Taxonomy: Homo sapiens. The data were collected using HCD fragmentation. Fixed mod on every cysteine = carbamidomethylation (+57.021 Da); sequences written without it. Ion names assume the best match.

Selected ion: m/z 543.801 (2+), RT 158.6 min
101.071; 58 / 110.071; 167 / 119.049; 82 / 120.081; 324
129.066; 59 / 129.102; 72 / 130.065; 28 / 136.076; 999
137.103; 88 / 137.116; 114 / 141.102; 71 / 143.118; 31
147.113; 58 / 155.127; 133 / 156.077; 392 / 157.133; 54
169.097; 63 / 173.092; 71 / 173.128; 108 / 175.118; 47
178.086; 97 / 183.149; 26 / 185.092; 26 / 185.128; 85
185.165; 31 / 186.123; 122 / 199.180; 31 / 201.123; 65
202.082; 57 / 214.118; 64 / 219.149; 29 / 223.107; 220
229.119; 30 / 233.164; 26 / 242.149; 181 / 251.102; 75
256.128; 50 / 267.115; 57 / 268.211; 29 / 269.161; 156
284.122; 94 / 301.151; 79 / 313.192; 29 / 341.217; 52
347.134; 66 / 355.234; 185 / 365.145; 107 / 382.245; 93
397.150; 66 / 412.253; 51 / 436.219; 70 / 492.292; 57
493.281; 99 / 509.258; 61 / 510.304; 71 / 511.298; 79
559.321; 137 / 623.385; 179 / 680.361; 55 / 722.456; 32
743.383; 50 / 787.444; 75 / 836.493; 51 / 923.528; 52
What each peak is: 156.077 y1+, 269.161 y2+, 382.245 y3+, 510.304 y4+, 623.385 y5+, 722.456 y6+, 836.493 y7+, 923.528 y8+, 251.102 b2+, 365.145 b3+, 492.292 y4-H2O+, 493.281 y4-NH3+, 347.134 b3-H2O+, 223.107 a2+, 186.123 NV-CO internal, 202.082 SN internal, 214.118 NV internal, 242.149 IQ internal, 301.151 SNV internal, 341.217 VIQ internal, 355.234 IQL internal, 101.071 Q immonium, 110.071 H immonium, 136.076 Y immonium
ID: YSNVIQLLH
Confidence: 99%
Molecular formula: C50H79N13O14
Backbone bonds with an ion: 8 of 8
From protein: Inositol 1,4,5-trisphosphate-gated calcium channel ITPR2 (ITPR2, Q14571)
Species: Homo sapiens
Measured neutral mass: 1085.587 Da